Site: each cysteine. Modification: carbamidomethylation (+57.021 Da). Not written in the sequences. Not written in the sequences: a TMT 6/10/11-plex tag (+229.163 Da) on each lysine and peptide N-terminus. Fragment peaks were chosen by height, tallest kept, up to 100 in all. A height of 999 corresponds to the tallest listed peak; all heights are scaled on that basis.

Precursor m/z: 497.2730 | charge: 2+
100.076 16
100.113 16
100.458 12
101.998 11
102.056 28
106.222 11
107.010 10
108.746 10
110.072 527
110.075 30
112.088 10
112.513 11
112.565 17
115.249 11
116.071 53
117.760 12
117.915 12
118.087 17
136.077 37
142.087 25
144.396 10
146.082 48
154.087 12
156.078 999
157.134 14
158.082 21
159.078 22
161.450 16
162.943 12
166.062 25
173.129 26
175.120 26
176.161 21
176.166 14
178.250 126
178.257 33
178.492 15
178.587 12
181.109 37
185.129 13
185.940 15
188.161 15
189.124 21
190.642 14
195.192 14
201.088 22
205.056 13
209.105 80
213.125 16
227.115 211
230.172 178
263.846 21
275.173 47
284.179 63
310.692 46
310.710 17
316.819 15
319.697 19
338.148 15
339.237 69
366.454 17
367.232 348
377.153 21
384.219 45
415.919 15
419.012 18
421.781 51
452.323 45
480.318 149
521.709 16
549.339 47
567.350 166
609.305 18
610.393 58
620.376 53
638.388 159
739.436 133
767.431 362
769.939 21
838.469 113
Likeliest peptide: HISAEAH
Certainty: fairly high, 95%
Competing matches: n/a
Mods: only the fixed ones | Calculated mass: 992.5242 Da | Error: +7.3 ppm | Intensity explained: 76% | Bonds covered: 6 of 6 | Termini: one end was not made by the enzyme | Order not fixed by the main ion series: none
Peak labels: [(102.056, "E immonium"), (110.072, "H immonium"), (156.078, "y1"), (159.078, "internal-SA"), (201.088, "internal-AE"), (209.105, "y2-H2O"), (227.115, "y2"), (230.172, "cleaved tag"), (310.692, "b4-H2O^2+"), (319.697, "b4^2+"), (338.148, "y3-H2O"), (339.237, "a1"), (367.232, "b1"), (384.219, "b5^2+"), (452.323, "a2"), (480.318, "b2"), (549.339, "b3-H2O"), (567.350, "b3"), (609.305, "y6-H2O"), (610.393, "a4"), (620.376, "b4-H2O"), (638.388, "b4"), (739.436, "a5"), (767.431, "b5"), (838.469, "b6")]

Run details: Origin (species): Desulfitobacterium hafniense DCB-2. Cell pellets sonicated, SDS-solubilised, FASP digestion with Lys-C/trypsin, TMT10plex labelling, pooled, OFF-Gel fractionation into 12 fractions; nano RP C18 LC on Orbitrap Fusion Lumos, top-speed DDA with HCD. Experimental condition: strain: DCB-2; material: cells; extract: OFF-Gel peptide fraction; fraction: 08. Protein cleavage by trypsin. Spectra were acquired by HCD fragmentation; the instrument was Orbitrap Fusion Lumos.